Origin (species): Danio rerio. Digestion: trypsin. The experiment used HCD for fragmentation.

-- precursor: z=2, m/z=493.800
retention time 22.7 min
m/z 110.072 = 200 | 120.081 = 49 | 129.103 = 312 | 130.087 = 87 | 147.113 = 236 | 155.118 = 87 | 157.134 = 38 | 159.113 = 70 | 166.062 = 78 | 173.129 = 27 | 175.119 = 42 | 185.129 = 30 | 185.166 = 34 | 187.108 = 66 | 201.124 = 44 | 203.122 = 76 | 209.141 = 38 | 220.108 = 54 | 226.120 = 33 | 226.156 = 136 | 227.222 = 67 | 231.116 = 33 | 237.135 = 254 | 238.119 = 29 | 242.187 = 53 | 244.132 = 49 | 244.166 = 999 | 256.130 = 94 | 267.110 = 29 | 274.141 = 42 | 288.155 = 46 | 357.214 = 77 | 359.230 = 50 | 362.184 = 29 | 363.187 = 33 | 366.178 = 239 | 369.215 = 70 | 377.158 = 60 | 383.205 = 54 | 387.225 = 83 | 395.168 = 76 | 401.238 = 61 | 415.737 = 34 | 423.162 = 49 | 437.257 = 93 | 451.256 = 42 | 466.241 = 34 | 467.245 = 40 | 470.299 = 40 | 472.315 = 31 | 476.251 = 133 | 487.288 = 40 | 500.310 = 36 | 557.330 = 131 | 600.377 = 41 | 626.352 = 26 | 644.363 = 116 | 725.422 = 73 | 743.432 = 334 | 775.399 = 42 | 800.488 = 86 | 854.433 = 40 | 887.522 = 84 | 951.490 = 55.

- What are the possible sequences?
  1. VSSLIKDPK (99%)

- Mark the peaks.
  129.103 y1-H2O | 130.087 y1-NH3 | 147.113 y1 | 159.113 a2 | 173.129 SL-CO internal | 187.108 b2 | 201.124 SL internal | 226.156 y2-H2O | 242.187 IK internal | 244.132 KD internal | 244.166 y2 | 256.130 b3-H2O | 274.141 b3 | 288.155 SSL internal | 357.214 IKD internal | 359.230 a4 | 369.215 b4-H2O | 387.225 b4 | 401.238 SSLI internal | 470.299 LIKD internal | 472.315 a5 | 487.288 y4 | 500.310 b5 | 600.377 y5 | 725.422 b7-H2O | 743.432 b7 | 800.488 y7 | 887.522 y8

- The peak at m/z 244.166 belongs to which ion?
  That's y2 at m/z 244.166, in other words the last 2 residues (PK), charge 1+.